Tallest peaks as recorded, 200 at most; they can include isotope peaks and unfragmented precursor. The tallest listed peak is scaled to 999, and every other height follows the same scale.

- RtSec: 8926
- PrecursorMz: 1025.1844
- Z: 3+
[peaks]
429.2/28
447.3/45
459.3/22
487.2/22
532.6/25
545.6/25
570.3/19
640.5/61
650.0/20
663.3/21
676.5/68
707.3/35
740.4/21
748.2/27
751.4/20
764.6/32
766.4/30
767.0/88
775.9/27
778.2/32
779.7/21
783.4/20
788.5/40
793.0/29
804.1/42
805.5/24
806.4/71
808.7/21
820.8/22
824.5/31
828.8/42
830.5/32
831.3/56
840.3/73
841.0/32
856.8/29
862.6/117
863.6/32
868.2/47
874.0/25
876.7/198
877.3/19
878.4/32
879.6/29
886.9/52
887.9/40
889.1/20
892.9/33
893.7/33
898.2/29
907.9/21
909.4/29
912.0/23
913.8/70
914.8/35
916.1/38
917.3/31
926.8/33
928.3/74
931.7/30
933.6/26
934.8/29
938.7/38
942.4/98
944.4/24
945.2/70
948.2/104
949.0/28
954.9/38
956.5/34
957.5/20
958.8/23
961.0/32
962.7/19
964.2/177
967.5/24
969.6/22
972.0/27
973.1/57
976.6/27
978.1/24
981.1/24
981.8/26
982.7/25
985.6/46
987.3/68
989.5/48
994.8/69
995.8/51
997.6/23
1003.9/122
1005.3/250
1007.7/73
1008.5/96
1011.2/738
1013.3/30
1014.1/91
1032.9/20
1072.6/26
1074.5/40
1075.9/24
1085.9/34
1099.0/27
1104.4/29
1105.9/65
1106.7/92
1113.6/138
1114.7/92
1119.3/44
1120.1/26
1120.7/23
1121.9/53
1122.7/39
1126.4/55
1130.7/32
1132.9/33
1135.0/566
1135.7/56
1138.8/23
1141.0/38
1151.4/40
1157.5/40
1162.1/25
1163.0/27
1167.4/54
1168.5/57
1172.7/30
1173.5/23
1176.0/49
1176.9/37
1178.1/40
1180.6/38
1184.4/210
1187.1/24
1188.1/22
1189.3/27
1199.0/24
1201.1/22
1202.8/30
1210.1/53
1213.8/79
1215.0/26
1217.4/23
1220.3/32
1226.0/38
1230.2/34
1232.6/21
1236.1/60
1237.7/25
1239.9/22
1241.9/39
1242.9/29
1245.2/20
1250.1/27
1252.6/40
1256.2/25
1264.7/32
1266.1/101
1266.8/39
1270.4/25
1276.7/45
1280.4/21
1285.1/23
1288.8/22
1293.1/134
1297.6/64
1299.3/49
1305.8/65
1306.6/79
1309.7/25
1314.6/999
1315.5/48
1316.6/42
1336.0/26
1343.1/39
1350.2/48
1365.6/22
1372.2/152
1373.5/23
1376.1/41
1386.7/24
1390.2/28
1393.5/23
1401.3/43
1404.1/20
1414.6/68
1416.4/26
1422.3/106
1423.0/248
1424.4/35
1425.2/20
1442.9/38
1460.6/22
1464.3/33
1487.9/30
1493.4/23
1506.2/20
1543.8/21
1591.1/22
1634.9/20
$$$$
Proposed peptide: VMTDPYVGK(carb)LTFFRVYSGTLDSGSYVK
Confidence: 0.85
Other possibilities: none of these, 0.15
Monoisotopic mass: 3072.5267 Da; Species: Bacillus subtilis; Measured neutral mass: 3072.531 Da
What each peak is:
* 707.3 = b6
* 806.4 = b7
* 876.7 = y23 3+
* 964.2 = y17 2+
* 1008.5 = y10-H2O
* 1113.6 = y11
* 1114.7 = y11 13C
* 1135.0 = y20 2+
* 1184.4 = y21 2+
* 1266.1 = y22 2+
* 1314.6 = y23 2+
* 1422.3 = y25 2+

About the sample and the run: The analysed material came from Bacillus subtilis subsp. subtilis str. 168. Experimental condition: strain: 168 trp+; material: cells; extract: Lys-C digest; method: LTQ Orbitrap Elite, CID. Fragmentation technique: CID. The fragment scans are low resolution (about ±0.5 m/z).